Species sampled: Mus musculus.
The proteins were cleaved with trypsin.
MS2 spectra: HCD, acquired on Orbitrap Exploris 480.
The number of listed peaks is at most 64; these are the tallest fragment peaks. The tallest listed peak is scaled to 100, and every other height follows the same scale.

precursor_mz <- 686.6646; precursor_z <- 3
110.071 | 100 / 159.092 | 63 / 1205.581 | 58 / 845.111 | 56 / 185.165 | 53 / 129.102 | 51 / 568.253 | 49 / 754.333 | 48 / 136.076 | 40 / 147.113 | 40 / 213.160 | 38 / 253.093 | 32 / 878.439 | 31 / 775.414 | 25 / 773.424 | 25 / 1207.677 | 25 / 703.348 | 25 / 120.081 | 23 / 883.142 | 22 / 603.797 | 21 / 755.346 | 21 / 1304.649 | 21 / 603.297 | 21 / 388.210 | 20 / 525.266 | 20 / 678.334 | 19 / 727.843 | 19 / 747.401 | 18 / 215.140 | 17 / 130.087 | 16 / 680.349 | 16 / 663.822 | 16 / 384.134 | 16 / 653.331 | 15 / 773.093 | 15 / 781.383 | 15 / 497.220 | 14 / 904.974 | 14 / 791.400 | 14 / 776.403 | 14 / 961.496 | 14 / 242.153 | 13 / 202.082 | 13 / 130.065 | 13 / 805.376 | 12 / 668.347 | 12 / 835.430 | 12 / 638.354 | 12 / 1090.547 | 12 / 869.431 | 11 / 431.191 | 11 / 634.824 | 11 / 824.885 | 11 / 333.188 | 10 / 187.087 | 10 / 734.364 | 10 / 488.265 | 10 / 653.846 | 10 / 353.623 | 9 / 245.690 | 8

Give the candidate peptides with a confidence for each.
HDMLAWVN(deam)DSLHLNYTK
Probability correct: 99%

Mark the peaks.
147.113 y1 +K | 525.266 y4 +NYT | 638.354 y5 +L | 775.414 y6 +H | 388.210 y6^2 | 488.265 y8^2 +SL | 1090.547 y9 +D | 1205.581 y10 +N(deam) | 603.297 y10^2 | 1304.649 y11 +V | 781.383 y13^2 +AW | 253.093 b2 +HD | 384.134 b3 +M | 497.220 b4 +L | 568.253 b5 +A | 754.333 b6 +W | 129.102 y1-H2O | 130.087 y1-NH3 | 110.071 imm(H) | 136.076 imm(Y) | 159.092 imm(W) | 603.797 y10^2 iso1

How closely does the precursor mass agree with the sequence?
Taking 686.6632 as the calculated m/z, the error equals +2.1 ppm.

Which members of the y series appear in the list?
y1, y4, y5, y6, y8, y9, y10, y11 and y13.

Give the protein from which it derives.
Microtubule-associated protein RP/EB family member 3 (Mapre3, Q6PER3), residues 18 to 34.